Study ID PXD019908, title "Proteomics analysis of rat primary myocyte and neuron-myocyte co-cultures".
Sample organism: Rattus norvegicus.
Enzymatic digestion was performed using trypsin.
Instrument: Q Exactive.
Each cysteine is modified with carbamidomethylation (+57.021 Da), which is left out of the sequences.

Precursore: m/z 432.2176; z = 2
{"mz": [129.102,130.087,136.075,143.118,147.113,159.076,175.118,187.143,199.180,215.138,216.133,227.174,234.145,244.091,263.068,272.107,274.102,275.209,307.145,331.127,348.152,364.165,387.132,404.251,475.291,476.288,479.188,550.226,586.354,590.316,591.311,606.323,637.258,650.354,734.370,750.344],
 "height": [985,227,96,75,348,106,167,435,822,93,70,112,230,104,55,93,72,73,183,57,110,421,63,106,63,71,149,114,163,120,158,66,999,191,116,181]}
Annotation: 147.113 [y1 +K], 550.226 [y4 +DCQ], 637.258 [y5 +S], 750.344 [y6 +L], 227.174 [b2 +IL], 129.102 [y1-H2O], 130.087 [y1-NH3], 199.180 [a2]
Best match: ILSDCQK 0.95
Modifications: only the fixed ones
Elemental formula: C35H62N10O13S
Theoretical neutral mass: 862.4219 Da
Explained intensity: 51%
Bonds covered: 4 of 6
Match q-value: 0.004
Order not shown by the fragments: D4-Q6